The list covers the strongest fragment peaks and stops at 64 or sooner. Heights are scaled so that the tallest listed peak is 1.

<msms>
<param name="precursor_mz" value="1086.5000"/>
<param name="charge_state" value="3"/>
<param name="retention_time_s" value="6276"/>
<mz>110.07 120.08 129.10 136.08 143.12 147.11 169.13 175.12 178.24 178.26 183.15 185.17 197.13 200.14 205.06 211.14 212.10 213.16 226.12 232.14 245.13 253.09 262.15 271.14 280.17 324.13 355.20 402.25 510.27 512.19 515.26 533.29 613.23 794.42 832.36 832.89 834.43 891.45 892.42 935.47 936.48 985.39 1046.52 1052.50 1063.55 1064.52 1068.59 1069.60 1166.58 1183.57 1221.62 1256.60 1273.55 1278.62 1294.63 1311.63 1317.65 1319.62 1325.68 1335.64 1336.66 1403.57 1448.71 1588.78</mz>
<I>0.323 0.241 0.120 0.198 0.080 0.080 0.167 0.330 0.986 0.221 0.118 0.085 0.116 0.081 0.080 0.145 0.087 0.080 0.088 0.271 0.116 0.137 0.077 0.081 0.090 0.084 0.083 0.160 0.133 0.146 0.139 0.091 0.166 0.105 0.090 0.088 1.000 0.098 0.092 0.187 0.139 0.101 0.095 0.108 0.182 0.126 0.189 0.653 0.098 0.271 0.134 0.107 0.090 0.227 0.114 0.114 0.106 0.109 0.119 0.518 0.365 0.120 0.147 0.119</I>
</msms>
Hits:
#1 DHAGMTPSGMTFSTLAGM(ox)IGGGTQTPGFMGIGR, probability 98%
PTMs: oxidation on M18
Chemical formula: C137H217N39O45S4
Monoisotopic mass: 3256.4774 Da
Mass error: +0.2 ppm
Protein match: Carbon monoxide dehydrogenase/acetyl-CoA synthase subunit alpha (P27988)
Measured neutral mass: 3256.478 Da
Fragment matches: y8 at 834.43, y14 at 1335.64, y1 at 175.12, immonium H at 110.07, y2 at 232.14, immonium F at 120.08, y13 at 1278.62, y9 at 935.47, y10 at 1063.55, b6 at 613.23, y4 at 402.25, y15 at 1448.71, b5 at 512.19, b2 at 253.09, y12 at 1221.62, b14-H2O at 1403.57, y14-H2O at 1317.65, b10 at 985.39, y10-NH3 at 1046.52, y5 at 533.29, b3 at 324.13, internal GM(ox) at 205.06

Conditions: The specimen is from Moorella thermoacetica ATCC 39073. Recorded for this sample: strain: ATCC 39073. Digested with trypsin. Precursors were fragmented using HCD; instrument: Orbitrap Fusion Lumos.